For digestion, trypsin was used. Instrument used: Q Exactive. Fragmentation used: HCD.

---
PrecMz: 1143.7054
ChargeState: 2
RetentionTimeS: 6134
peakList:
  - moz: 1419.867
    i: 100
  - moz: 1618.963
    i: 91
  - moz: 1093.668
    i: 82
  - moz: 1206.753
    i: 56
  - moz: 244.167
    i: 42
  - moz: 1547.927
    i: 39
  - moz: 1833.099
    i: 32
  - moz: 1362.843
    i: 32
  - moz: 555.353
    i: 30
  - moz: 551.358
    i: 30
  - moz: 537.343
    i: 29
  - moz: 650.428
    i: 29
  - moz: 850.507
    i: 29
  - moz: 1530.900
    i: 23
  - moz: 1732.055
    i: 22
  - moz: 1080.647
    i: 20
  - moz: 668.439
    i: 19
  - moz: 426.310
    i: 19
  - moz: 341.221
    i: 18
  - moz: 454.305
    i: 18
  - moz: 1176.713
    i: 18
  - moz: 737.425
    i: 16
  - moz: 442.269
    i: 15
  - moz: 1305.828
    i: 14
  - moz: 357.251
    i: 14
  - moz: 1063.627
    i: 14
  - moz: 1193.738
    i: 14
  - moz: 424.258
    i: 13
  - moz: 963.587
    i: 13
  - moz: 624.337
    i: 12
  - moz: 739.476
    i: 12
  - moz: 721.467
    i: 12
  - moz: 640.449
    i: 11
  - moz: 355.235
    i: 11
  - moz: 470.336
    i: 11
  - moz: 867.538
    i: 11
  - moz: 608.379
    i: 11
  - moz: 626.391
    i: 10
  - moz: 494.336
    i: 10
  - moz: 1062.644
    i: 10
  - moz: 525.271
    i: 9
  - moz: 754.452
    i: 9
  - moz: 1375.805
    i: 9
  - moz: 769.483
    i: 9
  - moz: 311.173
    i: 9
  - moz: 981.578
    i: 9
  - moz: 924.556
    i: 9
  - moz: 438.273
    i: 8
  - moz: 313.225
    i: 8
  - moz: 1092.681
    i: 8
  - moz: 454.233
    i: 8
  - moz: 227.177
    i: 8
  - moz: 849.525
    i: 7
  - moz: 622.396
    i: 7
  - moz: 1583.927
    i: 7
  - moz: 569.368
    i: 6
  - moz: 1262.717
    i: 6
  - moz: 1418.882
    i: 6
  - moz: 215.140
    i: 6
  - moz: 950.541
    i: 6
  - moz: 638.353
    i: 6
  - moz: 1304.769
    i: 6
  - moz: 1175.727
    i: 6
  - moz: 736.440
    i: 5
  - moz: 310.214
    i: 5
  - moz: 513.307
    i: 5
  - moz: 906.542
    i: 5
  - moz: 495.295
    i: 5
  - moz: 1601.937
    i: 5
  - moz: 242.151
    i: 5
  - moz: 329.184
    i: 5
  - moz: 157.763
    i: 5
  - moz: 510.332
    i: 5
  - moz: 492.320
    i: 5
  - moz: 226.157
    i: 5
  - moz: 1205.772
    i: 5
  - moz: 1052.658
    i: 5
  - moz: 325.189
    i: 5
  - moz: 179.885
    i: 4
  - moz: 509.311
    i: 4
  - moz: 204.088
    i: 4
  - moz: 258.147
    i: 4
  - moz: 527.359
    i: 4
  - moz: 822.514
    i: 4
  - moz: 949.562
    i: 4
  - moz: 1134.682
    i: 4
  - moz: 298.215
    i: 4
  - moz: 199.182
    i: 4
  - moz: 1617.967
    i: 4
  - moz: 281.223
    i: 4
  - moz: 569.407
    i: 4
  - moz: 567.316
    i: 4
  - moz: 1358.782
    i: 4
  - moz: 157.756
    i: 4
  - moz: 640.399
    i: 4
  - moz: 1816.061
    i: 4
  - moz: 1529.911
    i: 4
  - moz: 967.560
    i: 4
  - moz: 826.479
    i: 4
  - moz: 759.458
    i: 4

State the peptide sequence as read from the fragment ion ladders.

Neutral precursor mass: 2285.396 Da, from m/z 1143.7054 at charge 2+.

y ions, from the C-terminus, starting at water plus a proton (19.018):
y2 244.167: +225.149 = a gap consistent with K + P
y3 357.251: +113.084 = L/I
y4 470.336: +113.085 = L/I
y5 569.407: +99.071 = V
y6 640.449: +71.042 = A
y7 769.483: +129.034 = perhaps E
y ion 1093.668: +324.185 = a gap of unknown composition
y ion 1206.753: +113.085 = L/I
y ion 1305.828: +99.075 = V
y ion 1362.843: +57.015 = G
y ion 1419.867: +57.024 = G
y ion 1547.927: +128.060 = Q
y ion 1618.963: +71.036 = A
y ion 1732.055: +113.092 = L/I
y ion 1833.099: +101.044 = T
Gap between the last y ion and the whole peptide (MH+): 453.30 = a gap of unknown composition

b ions, from the N-terminus, starting at a proton (1.007):
b2 227.177: +226.170 = perhaps L/I + L/I
b3 298.215: +71.038 = A
b4 355.235: +57.020 = G
b5 454.305: +99.070 = V
b6 555.353: +101.048 = T
b7 668.439: +113.086 = L/I
b8 739.476: +71.037 = A
b9 867.538: +128.062 = Q
b10 924.556: +57.018 = G
b11 981.578: +57.022 = G
b12 1080.647: +99.069 = V
b13 1193.738: +113.091 = L/I

So far the sequence reads <226.170>AGVTLAQGGVL<324.185><129.034>AVLL<225.149>, with masses in place of the unread parts. Leu and Ile weigh the same, so both are written L.

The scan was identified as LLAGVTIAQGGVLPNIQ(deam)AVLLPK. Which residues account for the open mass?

Gap 226.170 -> LL (226.168)
Gap 324.185 -> PNI (324.180)
Gap 129.034 -> Q(deam) (129.043)
Gap 225.149 -> PK (225.148)
Whole peptide: calculated 2285.372 Da, measured 2285.396.

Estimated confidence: high, 95%
Close rivals: LLAGVTIAQGGVLPN(deam)IQAVLLPK (very low, 5%)
Interpreted peaks, assuming the first:
* 244.167 = y2
* 357.251 = y3
* 470.336 = y4
* 569.407 = y5
* 640.449 = y6
* 769.483 = y7
* 1093.668 = y10
* 1206.753 = y11
* 1305.828 = y12
* 1362.843 = y13
* 1419.867 = y14
* 1547.927 = y15
* 1618.963 = y16
* 1732.055 = y17
* 1833.099 = y18
* 227.177 = b2
* 298.215 = b3
* 355.235 = b4
* 454.305 = b5
* 555.353 = b6
* 668.439 = b7
* 739.476 = b8
* 867.538 = b9
* 924.556 = b10
* 981.578 = b11
* 1080.647 = b12
* 1193.738 = b13
* 226.157 = y2-H2O
* 1530.900 = y15-NH3
* 1601.937 = y16-NH3
* 1816.061 = y18-NH3
* 537.343 = b6-H2O
* 650.428 = b7-H2O
* 721.467 = b8-H2O
* 849.525 = b9-H2O
* 850.507 = b9-NH3
* 906.542 = b10-H2O
* 1062.644 = b12-H2O
* 1063.627 = b12-NH3
* 1175.727 = b13-H2O
* 1176.713 = b13-NH3
* 199.182 = a2
* 426.310 = a5
* 527.359 = a6
* 1052.658 = a12
* 215.140 = internal TI
* 242.151 = internal LAG
* 258.147 = internal GVT
* 310.214 = internal VLP
* 325.189 = internal LPN
* 329.184 = internal AGVT
* 341.221 = internal LAGV
* 424.258 = internal VLPN
* 438.273 = internal LPNI
* 454.233 = internal PNIQ(deam)
* 525.271 = internal PNIQ(deam)A
* 624.337 = internal PNIQ(deam)AV